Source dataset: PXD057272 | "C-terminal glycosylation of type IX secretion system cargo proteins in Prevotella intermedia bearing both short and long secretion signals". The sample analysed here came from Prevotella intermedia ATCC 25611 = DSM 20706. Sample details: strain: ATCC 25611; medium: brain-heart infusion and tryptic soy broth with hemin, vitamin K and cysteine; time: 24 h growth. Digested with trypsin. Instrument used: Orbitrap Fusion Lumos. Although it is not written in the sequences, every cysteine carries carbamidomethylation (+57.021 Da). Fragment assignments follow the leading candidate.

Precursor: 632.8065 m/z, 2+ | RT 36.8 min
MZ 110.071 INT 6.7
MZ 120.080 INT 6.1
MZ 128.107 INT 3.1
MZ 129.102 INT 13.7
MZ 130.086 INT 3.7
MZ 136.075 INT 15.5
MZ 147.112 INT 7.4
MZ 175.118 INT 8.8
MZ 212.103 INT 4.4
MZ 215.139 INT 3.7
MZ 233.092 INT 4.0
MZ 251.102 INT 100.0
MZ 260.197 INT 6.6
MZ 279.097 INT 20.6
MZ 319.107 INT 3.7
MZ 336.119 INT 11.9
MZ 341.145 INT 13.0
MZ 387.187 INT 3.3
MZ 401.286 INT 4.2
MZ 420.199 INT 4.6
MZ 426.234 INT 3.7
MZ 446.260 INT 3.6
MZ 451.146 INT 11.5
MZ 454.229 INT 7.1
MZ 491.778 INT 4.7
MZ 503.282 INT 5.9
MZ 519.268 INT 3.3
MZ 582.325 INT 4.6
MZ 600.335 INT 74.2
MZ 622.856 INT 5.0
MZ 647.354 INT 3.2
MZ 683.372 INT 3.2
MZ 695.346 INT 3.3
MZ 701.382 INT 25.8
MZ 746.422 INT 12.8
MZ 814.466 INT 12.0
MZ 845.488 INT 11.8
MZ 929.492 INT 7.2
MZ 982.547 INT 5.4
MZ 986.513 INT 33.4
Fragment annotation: 147.112 y1, 260.197 y2, 446.260 y4, 503.282 y5, 600.335 y6, 701.382 y7, 814.466 y8, 929.492 y9, 986.513 y10, 279.097 b2, 336.119 b3, 451.146 b4, 129.102 y1-H2O, 130.086 y1-NH3, 582.325 y6-H2O, 683.372 y7-H2O, 251.102 a2, 212.103 internal-PGG, 215.139 internal-LT, 341.145 internal-PGGE, 387.187 internal-GDLT, 454.229 internal-PGGEL, 136.075 imm. Y
What it could be:
1. DYGDLTPGGELK | confident
Precursor error: +0.1 ppm | Bond coverage: 9 of 11 | From protein: Uncharacterized protein (D2S45_08485, A0A3R8HI37) | Residues: 78-89 | Protein's organism: Prevotella intermedia | Specificity: one end was not made by the enzyme | Order not shown by the fragments: D1-Y2, G9-E10